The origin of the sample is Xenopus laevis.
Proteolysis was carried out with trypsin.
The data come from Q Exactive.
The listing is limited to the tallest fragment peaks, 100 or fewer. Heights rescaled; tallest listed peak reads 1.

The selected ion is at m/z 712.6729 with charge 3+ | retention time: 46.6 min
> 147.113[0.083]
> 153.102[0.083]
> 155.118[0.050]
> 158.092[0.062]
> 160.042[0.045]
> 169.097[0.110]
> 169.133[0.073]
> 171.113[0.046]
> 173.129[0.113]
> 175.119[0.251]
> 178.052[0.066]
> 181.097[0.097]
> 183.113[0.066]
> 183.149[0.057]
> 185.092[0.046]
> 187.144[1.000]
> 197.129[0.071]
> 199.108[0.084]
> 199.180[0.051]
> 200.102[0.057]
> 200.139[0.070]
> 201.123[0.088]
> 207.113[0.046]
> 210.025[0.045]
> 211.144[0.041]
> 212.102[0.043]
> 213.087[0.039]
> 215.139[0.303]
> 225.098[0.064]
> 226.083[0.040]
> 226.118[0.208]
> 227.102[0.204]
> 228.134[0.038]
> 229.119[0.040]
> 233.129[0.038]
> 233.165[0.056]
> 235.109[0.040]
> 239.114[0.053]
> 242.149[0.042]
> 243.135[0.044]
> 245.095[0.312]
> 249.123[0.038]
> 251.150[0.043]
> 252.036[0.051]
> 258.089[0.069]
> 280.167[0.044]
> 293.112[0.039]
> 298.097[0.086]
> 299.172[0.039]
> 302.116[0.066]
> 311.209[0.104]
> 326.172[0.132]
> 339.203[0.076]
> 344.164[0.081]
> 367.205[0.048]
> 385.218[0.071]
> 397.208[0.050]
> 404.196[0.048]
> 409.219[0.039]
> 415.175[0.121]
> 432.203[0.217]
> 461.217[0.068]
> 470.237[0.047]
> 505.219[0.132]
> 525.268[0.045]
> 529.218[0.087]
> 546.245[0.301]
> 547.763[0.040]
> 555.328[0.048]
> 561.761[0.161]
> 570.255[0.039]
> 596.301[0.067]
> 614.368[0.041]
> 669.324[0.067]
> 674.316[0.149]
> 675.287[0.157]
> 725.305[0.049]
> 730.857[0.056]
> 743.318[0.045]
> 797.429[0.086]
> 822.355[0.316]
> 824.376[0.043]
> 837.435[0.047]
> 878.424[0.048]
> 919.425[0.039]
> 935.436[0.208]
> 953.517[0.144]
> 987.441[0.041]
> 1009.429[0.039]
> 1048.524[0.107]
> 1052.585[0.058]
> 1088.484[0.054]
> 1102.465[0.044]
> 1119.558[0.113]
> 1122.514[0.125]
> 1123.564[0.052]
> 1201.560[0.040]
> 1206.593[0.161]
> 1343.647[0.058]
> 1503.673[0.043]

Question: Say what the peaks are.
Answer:
175.119,y1
432.203,y3
546.245,y4
675.287,y5
822.355,y6
935.436,y7
1048.524,y8
1119.558,y9
1206.593,y10
1343.647,y11
1503.673,y12
215.139,b2
1088.484,b10
1201.560,b11
158.092,y1-NH3
415.175,y3-NH3
529.218,y4-NH3
197.129,b2-H2O
187.144,a2
409.219,int(HSAI)

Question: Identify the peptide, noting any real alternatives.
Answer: TLMSTVC(+57.02)HSAIIFENPC(+57.02)R (high, 99%)

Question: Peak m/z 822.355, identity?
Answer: That's y6 at m/z 822.355, in other words the last 6 residues (FENPCR), charge 1+.

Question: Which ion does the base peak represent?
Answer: m/z 187.144 is labelled a2, which refers to the first 2 residues (TL), charge 1+, minus CO.

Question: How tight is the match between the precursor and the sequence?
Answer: Computed m/z 712.6727, giving +0.3 ppm error.

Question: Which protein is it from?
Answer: Eukaryotic Translation initiation factor 4 gamma 1 isoform X1 (eif4g1.L, A0A8J0V8H5), residues 1489 to 1506 (not unique: other genes encoding it, 2).